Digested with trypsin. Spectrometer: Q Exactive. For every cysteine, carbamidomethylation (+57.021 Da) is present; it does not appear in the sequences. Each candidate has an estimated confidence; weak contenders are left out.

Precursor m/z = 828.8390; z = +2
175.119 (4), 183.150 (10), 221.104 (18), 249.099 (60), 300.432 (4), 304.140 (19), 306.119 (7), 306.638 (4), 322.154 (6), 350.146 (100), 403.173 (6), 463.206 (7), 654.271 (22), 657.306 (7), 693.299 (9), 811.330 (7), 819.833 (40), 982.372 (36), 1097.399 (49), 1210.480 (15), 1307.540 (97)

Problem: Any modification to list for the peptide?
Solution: Reportable modification: yes; cyclisation to pyroglutamate on the N-terminus.

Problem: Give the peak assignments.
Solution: 175.119 y1 +R; 463.206 y4 +CGA; 693.299 y6 +TE; 982.372 y8 +CE; 1097.399 y9 +D; 1210.480 y10 +I; 1307.540 y11 +P; 654.271 y11^2+; 249.099 b2 +(pyro)-QH; 350.146 b3 +T; 657.306 b6-H2O; 221.104 a2; 322.154 a3; 819.833 p-H2O^2+

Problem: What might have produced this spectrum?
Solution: (pyro)-QHTPIDCETECGAR - 0.99

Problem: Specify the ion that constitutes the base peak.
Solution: m/z 350.146 represents b3, namely the first 3 residues (QHT), charge 1+.

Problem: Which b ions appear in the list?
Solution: b2 and b3.

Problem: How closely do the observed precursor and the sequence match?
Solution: The calculated m/z is 828.8407, so the error is -2.0 ppm.

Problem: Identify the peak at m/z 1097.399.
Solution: That's y9 at m/z 1097.399, in other words the last 9 residues (DCETECGAR), charge 1+.